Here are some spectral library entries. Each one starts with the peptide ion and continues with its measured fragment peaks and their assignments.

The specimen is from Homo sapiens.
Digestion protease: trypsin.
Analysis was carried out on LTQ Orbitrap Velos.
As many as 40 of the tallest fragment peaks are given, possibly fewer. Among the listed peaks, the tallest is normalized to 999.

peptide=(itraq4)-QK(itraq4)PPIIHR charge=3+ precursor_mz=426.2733
110.0710	100	immonium H
145.1075	57	cleaved tag
158.0922	18	y1-NH3
163.1184	72	?
175.1188	190	y1
228.1826	26	?
245.1721	16	a1
252.1451	18	?
259.1886	83	?
273.1868	67	b2++
291.2152	39	?
295.1511	21	y2-NH3
301.1991	53	?
312.1783	37	y2
318.2029	22	y5++
321.7126	31	b3++
356.2416	69	?
366.7285	36	y6++
384.2352	18	?
401.2632	28	?
406.2643	22	?
412.7834	110	?
420.6003	37	prec-NH3+++
438.2825	16	?
444.2664	116	?
444.5994	999	?
483.3236	30	b6++
502.8279	59	y7++
527.3129	17	?
528.3137	18	?
538.3469	38	y4
545.3649	35	b2
556.2836	30	?
557.8506	42	?
558.3448	116	?
566.8574	44	?
635.3989	144	y5
715.4245	17	y6-NH3
732.4505	200	y6
852.5533	27	b5
P(correct): 99%